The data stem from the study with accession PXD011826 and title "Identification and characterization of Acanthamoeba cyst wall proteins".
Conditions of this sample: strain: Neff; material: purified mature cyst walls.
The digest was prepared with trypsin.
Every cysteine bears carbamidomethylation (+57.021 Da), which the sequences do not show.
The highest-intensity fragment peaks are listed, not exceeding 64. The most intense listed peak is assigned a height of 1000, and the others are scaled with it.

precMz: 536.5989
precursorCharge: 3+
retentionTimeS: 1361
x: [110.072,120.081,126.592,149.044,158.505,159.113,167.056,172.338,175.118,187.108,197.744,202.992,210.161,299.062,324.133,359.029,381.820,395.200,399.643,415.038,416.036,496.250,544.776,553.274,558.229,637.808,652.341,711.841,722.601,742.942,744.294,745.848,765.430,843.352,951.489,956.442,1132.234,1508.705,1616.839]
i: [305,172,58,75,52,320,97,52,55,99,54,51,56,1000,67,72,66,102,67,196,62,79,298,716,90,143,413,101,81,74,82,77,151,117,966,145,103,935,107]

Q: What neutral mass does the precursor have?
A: First m/z − 1.00728, then × 3: 1606.775 Da.

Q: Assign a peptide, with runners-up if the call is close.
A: VSFGEHGEIVGTGYR
Confidence: 99%

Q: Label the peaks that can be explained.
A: 110.072 (immonium H); 120.081 (immonium F); 159.113 (a2); 175.118 (y1); 187.108 (b2); 395.200 (y3); 496.250 (y4); 544.776 (y10(2+)); 553.274 (y5); 637.808 (y12(2+)); 652.341 (y6); 745.848 (y14-H2O(2+)); 765.430 (y7); 843.352 (b8); 951.489 (y9); 956.442 (b9); 1508.705 (y14)

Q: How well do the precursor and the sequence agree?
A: Since the calculated m/z is 536.5986, the error works out to +0.6 ppm.

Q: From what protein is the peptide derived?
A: Cell wall anchor domain containing protein (ACA1_090200, L8GUW8), residues 165 to 179.

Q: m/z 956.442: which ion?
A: Peak at m/z 956.442, assigned b9: the first 9 residues (VSFGEHGEI), charge 1+.